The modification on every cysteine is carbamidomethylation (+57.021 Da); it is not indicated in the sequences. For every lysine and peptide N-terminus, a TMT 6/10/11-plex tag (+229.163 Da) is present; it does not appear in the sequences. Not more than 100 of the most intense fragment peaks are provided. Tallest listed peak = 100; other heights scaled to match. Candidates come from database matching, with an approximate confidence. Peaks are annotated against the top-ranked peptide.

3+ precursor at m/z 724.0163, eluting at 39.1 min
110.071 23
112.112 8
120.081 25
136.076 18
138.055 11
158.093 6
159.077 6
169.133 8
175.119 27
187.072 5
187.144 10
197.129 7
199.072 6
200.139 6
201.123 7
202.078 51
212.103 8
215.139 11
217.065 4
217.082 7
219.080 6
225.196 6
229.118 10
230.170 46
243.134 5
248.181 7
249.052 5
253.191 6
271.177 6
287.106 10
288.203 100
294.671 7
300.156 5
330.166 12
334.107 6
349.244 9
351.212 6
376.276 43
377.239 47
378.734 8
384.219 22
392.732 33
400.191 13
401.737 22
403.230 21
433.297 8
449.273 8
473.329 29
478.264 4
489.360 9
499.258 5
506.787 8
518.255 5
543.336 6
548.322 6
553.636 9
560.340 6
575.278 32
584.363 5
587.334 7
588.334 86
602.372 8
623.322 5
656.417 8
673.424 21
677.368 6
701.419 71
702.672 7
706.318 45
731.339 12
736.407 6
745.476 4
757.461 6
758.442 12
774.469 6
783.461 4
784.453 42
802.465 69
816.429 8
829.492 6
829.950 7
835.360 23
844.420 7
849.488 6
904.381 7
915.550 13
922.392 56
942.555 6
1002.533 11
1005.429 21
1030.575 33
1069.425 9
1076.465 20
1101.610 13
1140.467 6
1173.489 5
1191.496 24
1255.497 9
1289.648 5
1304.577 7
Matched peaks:
  175.12 y1
  288.20 y2
  403.23 y3
  518.26 y4
  575.28 y5
  706.32 y6
  835.36 y7
  922.39 y8
  1069.43 y9
  1140.47 y10
  1255.50 y11
  377.24 b1
  588.33 b3
  701.42 b4
  802.47 b5
  915.55 b6
  1030.58 b7
  1101.61 b8
  158.09 y1-NH3
  271.18 y2-NH3
  904.38 y8-H2O
  1005.43 y9-CH4SO
  1076.47 y10-CH4SO
  1191.50 y11-CH4SO
  1304.58 y12-CH4SO
  784.45 b5-H2O
  349.24 a1
  560.34 a3
  673.42 a4
  774.47 a5
  159.08 internal DA-CO
  187.07 internal DA
  187.14 internal LT-CO
  197.13 internal LT-H2O
  199.07 internal SE-H2O
  201.12 internal ID-CO
  212.10 internal PN
  215.14 internal LT
  217.08 internal SE
  219.08 internal AM(+15.99)
  229.12 internal ID
  300.16 internal IDA
  330.17 internal TID
  334.11 internal DAM(+15.99)
  120.08 immonium F
  230.17 whole tag
First choice: FPNLTIDAM(+15.99)SEMGDDLR
Posterior probability: 99%
Not ruled out: none
Calculated monoisotopic mass: 2169.0285 Da | Share of listed intensity explained: 64% | Measured neutral mass: 2169.027 Da

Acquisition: The sample was obtained from Chryseobacterium sp. P567. Sample details: strain: WX1; material: cells; time: 24 h; medium: doxycycline degradation medium. Proteins were cut into peptides with trypsin. Fragmentation was carried out by HCD, with Orbitrap Exploris 480 as the instrument.